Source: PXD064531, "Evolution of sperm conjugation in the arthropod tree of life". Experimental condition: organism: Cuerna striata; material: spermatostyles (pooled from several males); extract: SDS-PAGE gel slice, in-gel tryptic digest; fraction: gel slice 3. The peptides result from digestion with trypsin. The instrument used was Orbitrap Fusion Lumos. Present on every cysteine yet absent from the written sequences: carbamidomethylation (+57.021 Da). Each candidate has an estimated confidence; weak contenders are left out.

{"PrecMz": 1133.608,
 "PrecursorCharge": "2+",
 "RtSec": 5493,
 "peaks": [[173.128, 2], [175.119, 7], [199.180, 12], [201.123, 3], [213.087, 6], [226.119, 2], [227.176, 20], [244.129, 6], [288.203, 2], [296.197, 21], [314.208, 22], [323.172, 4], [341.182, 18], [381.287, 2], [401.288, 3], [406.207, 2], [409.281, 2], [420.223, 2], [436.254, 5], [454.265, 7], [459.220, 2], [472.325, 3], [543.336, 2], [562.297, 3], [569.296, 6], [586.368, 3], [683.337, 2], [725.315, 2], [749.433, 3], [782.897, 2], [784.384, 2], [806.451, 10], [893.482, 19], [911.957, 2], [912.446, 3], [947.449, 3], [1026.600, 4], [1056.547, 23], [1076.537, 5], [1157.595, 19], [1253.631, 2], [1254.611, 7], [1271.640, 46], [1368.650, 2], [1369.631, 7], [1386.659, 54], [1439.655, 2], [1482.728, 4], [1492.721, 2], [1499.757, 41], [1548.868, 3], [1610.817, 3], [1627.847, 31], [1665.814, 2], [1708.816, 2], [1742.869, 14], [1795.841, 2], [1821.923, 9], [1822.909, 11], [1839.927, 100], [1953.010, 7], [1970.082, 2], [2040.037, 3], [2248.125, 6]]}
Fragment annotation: 175.119: y1 +R, 288.203: y2 +I, 401.288: y3 +L, 472.325: y4 +A, 586.368: y5 +N, 749.433: y6 +Y, 806.451: y7 +G, 893.482: y8 +S, 1056.547: y9 +Y, 1157.595: y10 +T, 1271.640: y11 +N, 1386.659: y12 +D, 1499.757: y13 +L, 1627.847: y14 +K, 1742.869: y15 +D, 1839.927: y16 +P, 1953.010: y17 +L, 2040.037: y18 +S, 227.176: b2 +LL, 314.208: b3 +S, 1253.631: y11-H2O, 1254.611: y11-NH3, 1368.650: y12-H2O, 1369.631: y12-NH3, 1482.728: y13-NH3, 1610.817: y14-NH3, 1821.923: y16-H2O, 1822.909: y16-NH3, 911.957: y16-NH3++, 296.197: b3-H2O, 409.281: b4-H2O, 199.180: a2, 173.128: int(LS-CO), 201.123: int(LS), 213.087: int(PD), 244.129: int(DK), 341.182: int(PDK), 454.265: int(LPDK), 569.296: int(PDKLD), 683.337: int(PDKLDN)
Assignment: LLSLPDKLDNTYSGYNALIR
P(correct): 99%
Modified residues: none
Chemical formula: C102H164N26O32
Monoisotopic mass: 2265.2005 Da
Matched intensity: 90%
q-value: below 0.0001
Order not fixed by the main ion series: none